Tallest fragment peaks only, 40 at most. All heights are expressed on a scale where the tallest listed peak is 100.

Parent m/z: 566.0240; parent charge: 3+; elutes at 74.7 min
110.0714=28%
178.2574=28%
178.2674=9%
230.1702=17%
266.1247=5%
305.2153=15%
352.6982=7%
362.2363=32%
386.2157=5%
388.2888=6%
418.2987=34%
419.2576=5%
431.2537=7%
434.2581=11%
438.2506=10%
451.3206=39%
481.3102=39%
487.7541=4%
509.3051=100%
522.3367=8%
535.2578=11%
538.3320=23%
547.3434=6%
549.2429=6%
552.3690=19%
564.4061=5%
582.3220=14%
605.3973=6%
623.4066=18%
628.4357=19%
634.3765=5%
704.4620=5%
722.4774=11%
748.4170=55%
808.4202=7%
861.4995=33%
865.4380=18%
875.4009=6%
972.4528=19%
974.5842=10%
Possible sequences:
- [TMTpro]-EISNLLVATK[TMTpro] [secure, 99%]
PTMs: a TMTpro tag on the N-terminus and a TMTpro tag on K10; Chemical formula: C64[13C]14H136N14[15N]4O22; Monoisotopic mass: 1695.0428 Da; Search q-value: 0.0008; From protein: Tyrosine-protein kinase JAK1 (Jak1, P52332); Position in protein: 549-558; Protein's organism: Mus musculus; Observed mass: 1695.050 Da; Order not shown by the fragments: none
What each peak is:
| m/z | ion |
|---|---|
| 305.22 | cleaved tag |
| 434.26 | b1 |
| 451.32 | y1 |
| 547.34 | b2 |
| 552.37 | y2 |
| 605.40 | y3-H2O |
| 623.41 | y3 |
| 634.38 | b3 |
| 704.46 | y4-H2O |
| 722.48 | y4 |
| 748.42 | b4 |
| 861.50 | b5 |
| 974.58 | b6 |
Looks chimeric with: [TMTpro]-IPLPPSWTDNPR (3+, m/z 566.32): y3 386.22, b3 628.44, y7 875.40, y8 972.45

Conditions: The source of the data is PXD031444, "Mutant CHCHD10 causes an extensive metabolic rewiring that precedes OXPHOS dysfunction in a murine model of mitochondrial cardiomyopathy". Sample source (organism): Mus musculus. The sample: material: heart. The sample was digested using trypsin. Which instrument and fragmentation? Orbitrap Fusion Lumos and HCD.